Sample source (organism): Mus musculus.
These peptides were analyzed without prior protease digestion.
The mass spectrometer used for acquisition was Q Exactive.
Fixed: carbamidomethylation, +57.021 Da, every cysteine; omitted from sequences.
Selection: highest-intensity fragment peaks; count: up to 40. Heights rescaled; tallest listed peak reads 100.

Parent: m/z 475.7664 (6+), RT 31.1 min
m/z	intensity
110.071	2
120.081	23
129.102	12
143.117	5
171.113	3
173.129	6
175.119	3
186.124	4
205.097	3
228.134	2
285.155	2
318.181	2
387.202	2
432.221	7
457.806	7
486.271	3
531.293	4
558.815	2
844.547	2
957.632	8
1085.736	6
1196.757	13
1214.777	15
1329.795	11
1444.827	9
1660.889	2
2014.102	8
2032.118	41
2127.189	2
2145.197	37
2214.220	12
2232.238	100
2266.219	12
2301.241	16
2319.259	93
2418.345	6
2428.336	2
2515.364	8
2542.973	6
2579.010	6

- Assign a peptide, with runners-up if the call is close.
  FGLNVSSISRKSEDDEKLKKRKER, probability 99%

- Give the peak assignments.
  120.081 imm. F, 143.117 GL-CO internal, 171.113 GL internal, 175.119 y1, 205.097 b2, 228.134 LN internal, 285.155 GLN internal, 318.181 b3, 432.221 b4, 531.293 b5, 844.547 y6, 957.632 y7, 1085.736 y8, 1196.757 y9-H2O, 1214.777 y9, 1329.795 y10, 1444.827 y11, 1660.889 y13, 2014.102 y16-H2O, 2032.118 y16, 2127.189 y17-H2O, 2145.197 y17, 2214.220 y18-H2O, 2232.238 y18, 2301.241 y19-H2O, 2319.259 y19, 2418.345 b21, 2515.364 y21-NH3

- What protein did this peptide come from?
  SAP domain-containing ribonucleoprotein (Sarnp, Q9D1J3), residues 157 to 180.

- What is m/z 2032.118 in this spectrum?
  The signal at m/z 2032.118 is annotated y16: the last 16 residues (SRKSEDDEKLKKRKER), charge 1+.

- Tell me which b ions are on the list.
  b2, b3, b4, b5 and b21.